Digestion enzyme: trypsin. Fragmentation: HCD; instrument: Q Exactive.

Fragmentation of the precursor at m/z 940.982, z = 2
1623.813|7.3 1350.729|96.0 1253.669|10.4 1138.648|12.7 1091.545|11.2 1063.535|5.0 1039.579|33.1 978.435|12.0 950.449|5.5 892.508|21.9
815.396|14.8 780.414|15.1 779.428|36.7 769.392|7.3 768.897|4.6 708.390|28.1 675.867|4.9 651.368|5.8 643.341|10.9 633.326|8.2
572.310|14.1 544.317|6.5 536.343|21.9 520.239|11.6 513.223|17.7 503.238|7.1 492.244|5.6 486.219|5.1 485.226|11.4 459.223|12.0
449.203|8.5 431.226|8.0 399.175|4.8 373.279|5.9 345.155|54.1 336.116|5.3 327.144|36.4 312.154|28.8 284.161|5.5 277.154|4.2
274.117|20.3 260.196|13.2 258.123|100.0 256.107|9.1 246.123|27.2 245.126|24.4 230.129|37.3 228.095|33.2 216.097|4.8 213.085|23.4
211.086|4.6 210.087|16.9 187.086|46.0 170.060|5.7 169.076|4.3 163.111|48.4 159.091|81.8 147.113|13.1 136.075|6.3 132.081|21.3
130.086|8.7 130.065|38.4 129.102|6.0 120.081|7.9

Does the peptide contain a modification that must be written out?
No reportable modification.

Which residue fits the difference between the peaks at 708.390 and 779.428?
Gap: 71.038 | Match: alanine (A) | Residue mass: 71.037

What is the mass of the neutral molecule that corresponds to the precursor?
(m/z − 1.00728) × 2 = 1879.949 Da.

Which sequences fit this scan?
AWSWPDVFLAGDYLIK [99%]

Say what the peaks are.
147.113 = y1 +K | 260.196 = y2 +I | 373.279 = y3 +L | 536.343 = y4 +Y | 651.368 = y5 +D | 708.390 = y6 +G | 779.428 = y7 +A | 892.508 = y8 +L | 1039.579 = y9 +F | 1138.648 = y10 +V | 1253.669 = y11 +D | 1350.729 = y12 +P | 675.867 = y12 2+ | 258.123 = b2 +AW | 345.155 = b3 +S | 129.102 = y1-H2O | 130.086 = y1-NH3 | 327.144 = b3-H2O | 513.223 = b4-H2O | 230.129 = a2 | 213.085 = int PD | 246.123 = int WS-CO | 256.107 = int WS-H2O | 274.117 = int WS | 277.154 = int YL | 312.154 = int PDV | 336.116 = int GDY | 449.203 = int GDYL | 459.223 = int PDVF | 572.310 = int PDVFL | 643.341 = int PDVFLA | 120.081 = immonium F | 136.075 = immonium Y | 159.091 = immonium W